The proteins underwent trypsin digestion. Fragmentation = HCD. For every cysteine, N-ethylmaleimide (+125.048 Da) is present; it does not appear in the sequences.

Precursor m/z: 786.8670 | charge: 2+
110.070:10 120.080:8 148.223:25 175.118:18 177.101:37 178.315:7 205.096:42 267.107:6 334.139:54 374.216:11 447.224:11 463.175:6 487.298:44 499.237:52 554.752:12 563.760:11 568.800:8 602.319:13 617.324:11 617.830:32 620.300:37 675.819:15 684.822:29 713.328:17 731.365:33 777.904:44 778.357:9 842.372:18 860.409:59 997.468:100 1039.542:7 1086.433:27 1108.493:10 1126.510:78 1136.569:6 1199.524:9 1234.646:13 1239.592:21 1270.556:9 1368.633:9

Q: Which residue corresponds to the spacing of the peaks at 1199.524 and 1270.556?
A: Peak-to-peak difference 71.032; matches alanine (A), residue mass 71.037.

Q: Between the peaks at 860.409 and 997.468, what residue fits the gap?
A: The observed gap, 137.059, agrees with the residue mass of histidine (H), 137.059.

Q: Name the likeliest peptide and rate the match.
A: GFEIEHEEDLAQR (confident, 99%)

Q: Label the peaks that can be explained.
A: Imm-H = 110.07, Imm-F = 120.08, y1 = 175.12, a2 = 177.10, b2 = 205.10, internal-EH = 267.11, b3 = 334.14, y3 = 374.22, b4 = 447.22, y4 = 487.30, y8^2+ = 499.24, y9-H2O^2+ = 554.75, y9^2+ = 563.76, y5 = 602.32, y10^2+ = 620.30, y11-H2O^2+ = 675.82, y11^2+ = 684.82, b6 = 713.33, y6 = 731.37, parent-NH3^2+ = 778.36, b7 = 842.37, y7 = 860.41, y8 = 997.47, b9 = 1086.43, y9-H2O = 1108.49, y9 = 1126.51, b10 = 1199.52, y10 = 1239.59, b11 = 1270.56, y11 = 1368.63

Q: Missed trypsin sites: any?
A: Missed sites: 0.

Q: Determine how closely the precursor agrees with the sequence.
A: Calculation gives m/z 786.8681, hence an error of -1.4 ppm.

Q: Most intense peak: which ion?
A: The peak at m/z 997.468 is y8: the last 8 residues (HEEDLAQR), charge 1+.